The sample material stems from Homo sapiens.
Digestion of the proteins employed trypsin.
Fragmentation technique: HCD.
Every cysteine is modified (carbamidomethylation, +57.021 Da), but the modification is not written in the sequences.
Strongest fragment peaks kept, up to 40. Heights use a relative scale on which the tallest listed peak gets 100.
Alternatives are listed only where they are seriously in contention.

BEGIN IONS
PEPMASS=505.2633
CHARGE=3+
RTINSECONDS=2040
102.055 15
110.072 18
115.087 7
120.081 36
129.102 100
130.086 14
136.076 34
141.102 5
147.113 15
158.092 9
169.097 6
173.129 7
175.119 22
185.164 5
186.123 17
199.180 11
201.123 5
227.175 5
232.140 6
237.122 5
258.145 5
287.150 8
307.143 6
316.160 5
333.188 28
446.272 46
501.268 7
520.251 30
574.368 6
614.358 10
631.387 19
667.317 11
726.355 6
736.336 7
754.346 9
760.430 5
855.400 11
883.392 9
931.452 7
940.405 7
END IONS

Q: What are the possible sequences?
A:
- FRTDFSEGKITGR (0.99)

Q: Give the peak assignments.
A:
- Imm-E, 102.06
- Imm-F, 120.08
- y_1-17, 158.09
- y_1, 175.12
- internal GK, 186.12
- y_2, 232.14
- b_2-17, 287.15
- y_3-17, 316.16
- y_3, 333.19
- y_4, 446.27
- b_4, 520.25
- y_5, 574.37
- y_6-17, 614.36
- y_6, 631.39
- b_5, 667.32
- a_6, 726.36
- b_6-18, 736.34
- b_6, 754.35
- y_7, 760.43
- a_7, 855.40
- b_7, 883.39

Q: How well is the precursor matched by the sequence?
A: The expected m/z is 505.2634, making the error -0.3 ppm.

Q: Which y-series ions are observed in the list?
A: y1, y2, y3, y4, y5, y6 and y7.

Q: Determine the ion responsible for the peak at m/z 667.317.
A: That's b_5 at m/z 667.317, in other words the first 5 residues (FRTDF), charge 1+.

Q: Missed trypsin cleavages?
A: Count: 2. Location: after R2 and K9.